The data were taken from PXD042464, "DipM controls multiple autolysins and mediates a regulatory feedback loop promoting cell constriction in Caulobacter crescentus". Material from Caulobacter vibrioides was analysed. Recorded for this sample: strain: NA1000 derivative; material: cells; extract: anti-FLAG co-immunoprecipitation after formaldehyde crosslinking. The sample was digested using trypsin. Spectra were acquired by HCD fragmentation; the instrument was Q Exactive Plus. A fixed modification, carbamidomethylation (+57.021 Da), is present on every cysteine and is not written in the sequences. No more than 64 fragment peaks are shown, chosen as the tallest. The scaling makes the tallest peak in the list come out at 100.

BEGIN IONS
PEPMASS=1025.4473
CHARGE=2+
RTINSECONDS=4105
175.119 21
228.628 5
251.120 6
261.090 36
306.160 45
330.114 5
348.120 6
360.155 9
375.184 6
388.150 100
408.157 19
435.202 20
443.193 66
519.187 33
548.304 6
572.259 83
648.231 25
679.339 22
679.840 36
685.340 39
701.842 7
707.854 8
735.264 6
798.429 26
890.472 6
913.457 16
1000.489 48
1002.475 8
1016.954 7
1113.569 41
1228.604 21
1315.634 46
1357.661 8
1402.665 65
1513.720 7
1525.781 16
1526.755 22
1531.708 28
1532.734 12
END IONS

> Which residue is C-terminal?
R, arginine.

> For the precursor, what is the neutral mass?
Subtract 1.00728 from the m/z and multiply the result by 2: 2048.880 Da.

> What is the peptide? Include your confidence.
[Gln->pyro-Glu]-QEFMESSDLSDIIHEMR (firm)

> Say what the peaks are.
{"175.119": "y1", "261.090": "int. ME", "306.160": "y2", "330.114": "int. MES-H2O", "348.120": "int. MES", "360.155": "a3", "388.150": "b3", "408.157": "int. EFM", "435.202": "y3", "519.187": "b4", "572.259": "y4", "648.231": "b5", "685.340": "y5", "701.842": "y12(2+)", "735.264": "b6", "798.429": "y6", "913.457": "y7", "1000.489": "y8", "1113.569": "y9", "1228.604": "y10", "1315.634": "y11", "1402.665": "y12", "1531.708": "y13"}

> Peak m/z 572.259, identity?
Ion y4 is the peak at m/z 572.259: the last 4 residues (HEMR), charge 1+.

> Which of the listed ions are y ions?
y1, y2, y3, y4, y5, y6, y7, y8, y9, y10, y11, y12 and y13.